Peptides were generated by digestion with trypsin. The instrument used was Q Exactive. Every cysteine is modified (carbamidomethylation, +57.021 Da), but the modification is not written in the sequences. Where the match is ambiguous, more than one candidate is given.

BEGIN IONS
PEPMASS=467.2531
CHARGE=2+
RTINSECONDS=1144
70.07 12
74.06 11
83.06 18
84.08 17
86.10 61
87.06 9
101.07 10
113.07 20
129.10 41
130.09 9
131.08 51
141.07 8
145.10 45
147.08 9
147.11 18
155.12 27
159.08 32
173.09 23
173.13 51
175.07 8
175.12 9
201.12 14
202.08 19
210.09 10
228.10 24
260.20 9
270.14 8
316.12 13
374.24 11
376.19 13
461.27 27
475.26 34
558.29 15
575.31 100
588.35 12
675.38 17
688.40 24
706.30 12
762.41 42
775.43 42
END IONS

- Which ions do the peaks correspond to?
  y1 +K (147.11), y2 +L (260.20), y3 +N (374.24), y4 +S (461.27), y5 +N (575.31), y6 +I (688.40), y7 +S (775.43), b2 +AS (159.08), y1-18 (129.10), y1-17 (130.09), y5-17 (558.29), b2-18 (141.07), b3-18 (228.10), a2 (131.08), internal-SS-28 (147.08), internal-SI-28 (173.13), internal-SS (175.07), internal-SI (201.12), internal-NS (202.08), internal-NSN (316.12), imm. K-17 (84.08), imm. L/I (86.10), imm. N (87.06)

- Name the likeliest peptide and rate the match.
  ASSINSNLK (0.99)

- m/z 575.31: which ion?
  The ion at m/z 575.31 is y5, corresponding to the last 5 residues (NSNLK), charge 1+.

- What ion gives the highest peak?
  At m/z 575.31: y5, corresponding to the last 5 residues (NSNLK), charge 1+.

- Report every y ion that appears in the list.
  y1, y2, y3, y4, y5, y6 and y7.

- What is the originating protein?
  Uncharacterized protein (MEDL_39, A0A8S3PP26), residues 251 to 259 (other genes whose proteins hold it: 1).